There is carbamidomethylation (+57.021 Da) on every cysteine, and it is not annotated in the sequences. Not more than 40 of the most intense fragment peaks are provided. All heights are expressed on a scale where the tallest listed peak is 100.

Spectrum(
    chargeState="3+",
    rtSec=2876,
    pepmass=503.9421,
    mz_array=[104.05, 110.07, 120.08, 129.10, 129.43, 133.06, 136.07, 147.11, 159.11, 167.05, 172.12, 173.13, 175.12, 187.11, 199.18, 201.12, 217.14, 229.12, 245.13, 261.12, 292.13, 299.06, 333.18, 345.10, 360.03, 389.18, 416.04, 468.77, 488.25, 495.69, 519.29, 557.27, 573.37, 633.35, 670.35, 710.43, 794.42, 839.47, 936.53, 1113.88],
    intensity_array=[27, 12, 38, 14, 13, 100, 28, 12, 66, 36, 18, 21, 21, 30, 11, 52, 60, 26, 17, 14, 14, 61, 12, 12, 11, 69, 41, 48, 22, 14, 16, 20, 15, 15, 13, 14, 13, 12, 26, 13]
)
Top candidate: MLLDTPEHLATLR [99%]
Mods: none
Precursor error: +1.6 ppm
Intensity explained: 26%
Backbone bonds with an ion: 7 of 12
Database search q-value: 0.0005
Precursor neutral mass: 1508.804 Da
Order taken from the database: M1-L2, L3-D4, L9-L12
Peak identities: 217.14: a2, 468.77: y8^2, 104.05: imm M, 936.53: y8, 175.12: y1, 245.13: b2, 519.29: y9^2, 633.35: y11^2, 573.37: y5, 710.43: y6, 839.47: y7, 110.07: imm H

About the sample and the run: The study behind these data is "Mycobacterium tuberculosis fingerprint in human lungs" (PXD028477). Species listed for the study: Homo sapiens and Mycobacterium tuberculosis H37Rv. Conditions of this sample: material: exhaled breath condensate; extract: total protein, trypsin digest. Digestion protease: trypsin. MS instrument: Q Exactive HF-X.